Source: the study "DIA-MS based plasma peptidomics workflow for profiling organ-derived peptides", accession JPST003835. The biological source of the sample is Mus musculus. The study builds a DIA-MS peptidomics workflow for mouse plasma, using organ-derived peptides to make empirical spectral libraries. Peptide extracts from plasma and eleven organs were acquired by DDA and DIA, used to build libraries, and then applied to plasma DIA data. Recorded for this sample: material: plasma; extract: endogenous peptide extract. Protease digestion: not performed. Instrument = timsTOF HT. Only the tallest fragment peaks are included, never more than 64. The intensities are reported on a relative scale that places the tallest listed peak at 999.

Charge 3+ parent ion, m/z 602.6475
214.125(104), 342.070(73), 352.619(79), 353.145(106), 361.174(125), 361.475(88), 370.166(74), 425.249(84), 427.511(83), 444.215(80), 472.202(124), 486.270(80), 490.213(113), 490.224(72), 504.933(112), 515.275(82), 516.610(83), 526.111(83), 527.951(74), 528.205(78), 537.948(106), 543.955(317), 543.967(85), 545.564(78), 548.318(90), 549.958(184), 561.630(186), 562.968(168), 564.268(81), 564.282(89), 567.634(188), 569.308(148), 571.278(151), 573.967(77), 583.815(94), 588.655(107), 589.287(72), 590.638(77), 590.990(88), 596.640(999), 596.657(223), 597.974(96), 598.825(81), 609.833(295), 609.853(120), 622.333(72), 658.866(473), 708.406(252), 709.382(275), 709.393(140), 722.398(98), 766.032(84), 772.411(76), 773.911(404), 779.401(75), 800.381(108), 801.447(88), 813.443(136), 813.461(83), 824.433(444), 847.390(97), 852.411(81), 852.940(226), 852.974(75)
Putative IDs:
1. TGTETVFEKPKEGPAKS [near certain, 99%]
Modifications: none | Elemental formula: C79H128N20O28 | Monoisotopic mass: 1804.9207 Da | Precursor mass error: -0.0 ppm | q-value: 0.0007 | Observed mass: 1804.921 Da | Order not fixed by the main ion series: F7-K9, P10-K11, E12-S17
Annotation: 813.443 y8, 658.866 y12²⁺, 709.393 y13²⁺, 773.911 y14²⁺, 824.433 y15²⁺, 549.958 y15³⁺, 852.940 y16²⁺, 490.213 b5, 589.287 b6, 609.833 b11²⁺, 472.202 b5-H2O, 571.278 b6-H2O, 847.390 b8-H2O, 596.640 prec-H2O³⁺